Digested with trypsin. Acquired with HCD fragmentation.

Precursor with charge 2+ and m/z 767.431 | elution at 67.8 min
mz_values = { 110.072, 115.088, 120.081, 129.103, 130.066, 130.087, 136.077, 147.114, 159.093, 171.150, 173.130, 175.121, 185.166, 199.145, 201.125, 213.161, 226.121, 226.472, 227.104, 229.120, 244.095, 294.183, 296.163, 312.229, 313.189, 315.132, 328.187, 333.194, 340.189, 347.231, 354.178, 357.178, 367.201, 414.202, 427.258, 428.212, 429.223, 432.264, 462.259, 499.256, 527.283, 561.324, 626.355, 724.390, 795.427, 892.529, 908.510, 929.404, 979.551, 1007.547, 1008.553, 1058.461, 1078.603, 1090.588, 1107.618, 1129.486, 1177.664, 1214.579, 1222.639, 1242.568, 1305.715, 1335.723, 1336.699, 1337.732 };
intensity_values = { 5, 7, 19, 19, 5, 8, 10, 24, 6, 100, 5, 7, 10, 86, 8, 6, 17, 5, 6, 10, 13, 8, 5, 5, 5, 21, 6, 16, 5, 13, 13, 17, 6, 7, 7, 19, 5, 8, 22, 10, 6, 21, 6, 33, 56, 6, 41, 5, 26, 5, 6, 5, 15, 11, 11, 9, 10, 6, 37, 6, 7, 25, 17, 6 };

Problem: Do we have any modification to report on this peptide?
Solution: No, none to report.

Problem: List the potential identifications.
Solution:
#1 VVIDQAIAYVDSLK: confident

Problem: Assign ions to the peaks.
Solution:
y1-H2O	129.103
y1-NH3	130.087
imm(Y)	136.077
y1	147.114
a2	171.150
internal-SL-CO	173.130
internal-VI-CO	185.166
b2	199.145
internal-SL	201.125
internal-VI	213.161
internal-ID	229.120
internal-DQ	244.095
b3	312.229
internal-QAI	313.189
internal-DQA	315.132
internal-VID	328.187
y3	347.231
internal-IDQ	357.178
b4	427.258
y4	462.259
y5	561.324
b6	626.355
y6	724.390
y7	795.427
y8	908.510
y9	979.551
y10-NH3	1090.588
y10	1107.618
y11	1222.639
y12	1335.723

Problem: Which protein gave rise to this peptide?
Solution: Acid phosphatase (CFC21_055123, A0A9R1K9Q4), residues 159 to 172 (shared; other genes: 2).

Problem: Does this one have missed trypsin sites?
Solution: No missed sites.